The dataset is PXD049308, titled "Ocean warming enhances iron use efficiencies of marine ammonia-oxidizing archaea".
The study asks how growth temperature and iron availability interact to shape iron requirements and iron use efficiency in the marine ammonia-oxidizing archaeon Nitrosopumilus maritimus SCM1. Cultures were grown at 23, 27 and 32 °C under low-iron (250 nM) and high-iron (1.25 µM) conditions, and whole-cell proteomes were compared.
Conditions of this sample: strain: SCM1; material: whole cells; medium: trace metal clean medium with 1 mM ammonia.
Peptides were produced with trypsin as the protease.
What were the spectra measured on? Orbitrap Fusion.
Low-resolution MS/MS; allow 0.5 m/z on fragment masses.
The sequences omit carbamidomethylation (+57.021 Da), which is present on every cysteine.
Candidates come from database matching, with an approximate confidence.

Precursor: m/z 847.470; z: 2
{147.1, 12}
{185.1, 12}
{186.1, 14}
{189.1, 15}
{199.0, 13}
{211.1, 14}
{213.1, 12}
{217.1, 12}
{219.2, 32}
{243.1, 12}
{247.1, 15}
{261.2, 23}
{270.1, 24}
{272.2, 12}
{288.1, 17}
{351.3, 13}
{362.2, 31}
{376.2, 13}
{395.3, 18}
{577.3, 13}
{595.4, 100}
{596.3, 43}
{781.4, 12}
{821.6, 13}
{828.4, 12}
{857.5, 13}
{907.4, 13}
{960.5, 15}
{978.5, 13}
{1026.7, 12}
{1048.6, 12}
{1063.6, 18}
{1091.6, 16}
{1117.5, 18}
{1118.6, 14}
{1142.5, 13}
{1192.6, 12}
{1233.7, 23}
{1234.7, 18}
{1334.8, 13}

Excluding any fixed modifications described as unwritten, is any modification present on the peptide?
The answer is no.

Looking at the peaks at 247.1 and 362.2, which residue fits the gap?
Subtraction gives 115.1, which matches the residue mass of aspartate (D) (115.0).

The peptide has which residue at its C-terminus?
Lysine (K)

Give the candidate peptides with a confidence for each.
1) FVDVGINQLIPFFGK (prob. 99%)

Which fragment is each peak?
147.1	y1
186.1	y2-18
219.2	a2
247.1	b2
351.3	y3
362.2	b3
577.3	y5-18
595.4	y5
596.3	y5 isotope
821.6	y7
1063.6	y9
1233.7	y11
1234.7	y11 isotope